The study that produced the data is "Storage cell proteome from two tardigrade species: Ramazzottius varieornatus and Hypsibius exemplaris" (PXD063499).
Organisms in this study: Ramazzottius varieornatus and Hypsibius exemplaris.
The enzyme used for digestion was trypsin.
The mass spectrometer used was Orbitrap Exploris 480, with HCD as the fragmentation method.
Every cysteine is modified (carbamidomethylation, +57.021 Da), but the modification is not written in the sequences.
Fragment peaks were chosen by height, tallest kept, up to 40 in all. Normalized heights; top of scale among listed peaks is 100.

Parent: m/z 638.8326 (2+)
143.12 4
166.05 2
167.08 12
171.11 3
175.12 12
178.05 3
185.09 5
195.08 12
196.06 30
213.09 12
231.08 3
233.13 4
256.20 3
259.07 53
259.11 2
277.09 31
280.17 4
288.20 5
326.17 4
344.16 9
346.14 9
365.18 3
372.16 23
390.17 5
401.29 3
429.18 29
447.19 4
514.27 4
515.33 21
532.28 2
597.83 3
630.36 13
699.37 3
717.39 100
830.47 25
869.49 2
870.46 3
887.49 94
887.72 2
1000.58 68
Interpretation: EM[+15.9949]LGISDNLIR
ID confidence: 99%
Elemental formula: C53H93N15O19S; Calculated monoisotopic mass: 1275.6493 Da; Precursor mass error: +1.1 ppm; Share of listed intensity explained: 82%; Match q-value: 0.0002; From protein: cystathionine gamma-lyase (RvY_12435-1, A0A1D1VT89); Residues: 413-423; Protein's organism: Ramazzottius varieornatus; Order not fixed by the main ion series: E1-M2
Annotated peaks: 143.12 = internal LG-CO, 171.11 = internal LG, 175.12 = y1+, 213.09 = b2-CH4SO+, 259.07 = b2-H2O+, 277.09 = b2+, 288.20 = y2+, 326.17 = b3-CH4SO+, 372.16 = b3-H2O+, 390.17 = b3+, 401.29 = y3+, 429.18 = b4-H2O+, 447.19 = b4+, 515.33 = y4+, 630.36 = y5+, 699.37 = y6-H2O+, 717.39 = y6+, 830.47 = y7+, 869.49 = y8-H2O+, 870.46 = y8-NH3+, 887.49 = y8+, 1000.58 = y9+